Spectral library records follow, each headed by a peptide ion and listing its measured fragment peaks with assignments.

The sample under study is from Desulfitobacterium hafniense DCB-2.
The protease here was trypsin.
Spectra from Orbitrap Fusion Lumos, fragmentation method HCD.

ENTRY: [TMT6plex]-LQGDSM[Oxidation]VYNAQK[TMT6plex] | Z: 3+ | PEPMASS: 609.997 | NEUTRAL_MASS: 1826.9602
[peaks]
	136.08; 63 immonium Y
	230.17; 94 intact tag
	343.26; 16 b1+
	344.21; 18
	376.28; 100 y1+
	430.21; 11
	459.24; 99
	471.32; 21 b2+
	487.31; 13 y2-NH3+
	489.36; 27
	504.34; 43 y2+
	558.31; 32
	560.40; 25
	575.37; 44 y3+
	600.87; 12
	601.37; 17
	643.36; 53 b4+
	659.36; 30
	661.45; 43
	672.39; 13 y4-NH3+
	689.42; 48 y4+
	702.40; 14 a5+
	712.39; 54 b5-H2O+
	730.40; 96 b5+
	760.52; 43
	785.44; 15
	813.43; 30 b6-CH4SO+
	835.46; 13 y5-NH3+
	843.48; 31
	852.48; 17 y5+
	861.49; 10
	875.54; 17
	877.43; 72 b6+
	912.50; 14 b7-CH4SO+
	976.50; 24 b7+
	989.59; 23
	1060.63; 60
	1061.62; 75
	1063.63; 62
	1064.63; 85
ID confidence: 0.99

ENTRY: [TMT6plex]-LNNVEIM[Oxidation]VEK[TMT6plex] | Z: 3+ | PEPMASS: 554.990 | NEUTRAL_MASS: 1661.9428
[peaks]
	102.06; 7 immonium E
	155.12; 5
	166.05; 3
	180.10; 17
	197.13; 6
	219.12; 14 int. M[Oxidation]V-CO
	230.17; 30 intact tag
	247.11; 3 int. M[Oxidation]V
	261.13; 7 int. IM[Oxidation]
	286.18; 5
	304.69; 8
	307.69; 5
	313.20; 6
	315.26; 5 a1+
	321.71; 4
	335.71; 8
	343.26; 15 b1+
	344.22; 7
	372.16; 4
	376.28; 52 y1+
	400.23; 3
	400.76; 3
	457.30; 28 b2+
	487.31; 10 y2-H2O+
	505.32; 81 y2+
	534.00; 8
	543.35; 16 a3+
	571.35; 100 b3+
	604.39; 55 y3+
	614.38; 9
	642.42; 18 a4+
	660.41; 4
	670.42; 35 b4+
	687.43; 27 y4-CH4SO+
	751.43; 9 y4+
	771.46; 10 a5+
	782.43; 3 b5-NH3+
	799.46; 70 b5+
	800.52; 7 y5-CH4SO+
	912.54; 11 b6+
ID confidence: 0.99

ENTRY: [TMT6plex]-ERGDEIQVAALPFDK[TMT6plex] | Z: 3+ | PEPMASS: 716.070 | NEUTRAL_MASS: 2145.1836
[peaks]
	178.25; 7
	217.13; 13
	230.17; 48 intact tag
	344.19; 23 b4++
	345.20; 8
	368.22; 10 y4++
	376.28; 65 y1+
	394.71; 7
	408.71; 22 b5++
	444.27; 6
	465.25; 9 b6++
	473.76; 7
	489.36; 6
	491.30; 33 y2+
	515.28; 24
	529.28; 100 b7++
	564.82; 16
	578.81; 46 b8++
	614.33; 56 b9++
	638.37; 32 y3+
	649.85; 19 b10++
	670.34; 6 b4-NH3+
	687.37; 10 b4+
	735.43; 92 y4+
	799.38; 13 b5-NH3+
	816.41; 16 b5+
	830.45; 8
	848.51; 7 y5+
	919.55; 7 y6+
	929.49; 12 b6+
	943.53; 6
	990.59; 7 y7+
	1029.56; 7 a7+
	1040.53; 7 b7-NH3+
	1057.55; 25 b7+
	1128.63; 8
	1227.66; 7 b9+
	1270.70; 17 a10+
	1298.70; 14 b10+
	1383.78; 14
ID confidence: 0.99